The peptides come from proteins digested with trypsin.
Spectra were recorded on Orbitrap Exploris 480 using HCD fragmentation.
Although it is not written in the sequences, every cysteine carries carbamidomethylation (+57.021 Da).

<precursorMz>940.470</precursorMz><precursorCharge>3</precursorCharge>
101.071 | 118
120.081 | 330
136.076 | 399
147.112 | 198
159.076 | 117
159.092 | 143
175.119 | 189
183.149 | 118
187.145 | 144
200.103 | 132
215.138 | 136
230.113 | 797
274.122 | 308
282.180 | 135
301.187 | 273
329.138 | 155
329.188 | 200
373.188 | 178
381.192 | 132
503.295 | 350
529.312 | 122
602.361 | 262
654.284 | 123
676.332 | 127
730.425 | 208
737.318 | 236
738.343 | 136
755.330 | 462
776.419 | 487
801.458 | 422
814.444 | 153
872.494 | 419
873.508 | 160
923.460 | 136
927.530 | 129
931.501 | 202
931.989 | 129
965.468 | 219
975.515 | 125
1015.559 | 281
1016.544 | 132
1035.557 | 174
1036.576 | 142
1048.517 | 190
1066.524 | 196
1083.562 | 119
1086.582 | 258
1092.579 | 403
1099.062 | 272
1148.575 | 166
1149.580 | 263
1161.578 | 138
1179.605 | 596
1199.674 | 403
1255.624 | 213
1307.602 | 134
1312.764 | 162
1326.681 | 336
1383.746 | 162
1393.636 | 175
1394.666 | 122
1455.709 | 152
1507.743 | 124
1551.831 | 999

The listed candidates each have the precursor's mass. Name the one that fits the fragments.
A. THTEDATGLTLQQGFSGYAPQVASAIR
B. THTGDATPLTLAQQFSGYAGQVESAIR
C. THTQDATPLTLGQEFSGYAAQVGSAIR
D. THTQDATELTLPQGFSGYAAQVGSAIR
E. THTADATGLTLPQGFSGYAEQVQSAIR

Choose C, THTQDATPLTLGQEFSGYAAQVGSAIR. A count of matched b and y ions gives 1 for A, 2 for B, 16 for C, 13 for D and 5 for E.

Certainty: high
What each peak is: 101.071 immonium Q | 120.081 immonium F | 136.076 immonium Y | 175.119 y1 | 503.295 y5 | 602.361 y6 | 654.284 b6 | 730.425 y7 | 737.318 b7-H2O | 755.330 b7 | 801.458 y8 | 872.494 y9 | 965.468 b9 | 975.515 y19-H2O^2 | 1035.557 y10 | 1066.524 b10 | 1083.562 y21^2 | 1092.579 y11 | 1161.578 b11-H2O | 1179.605 b11 | 1326.681 y13 | 1455.709 y14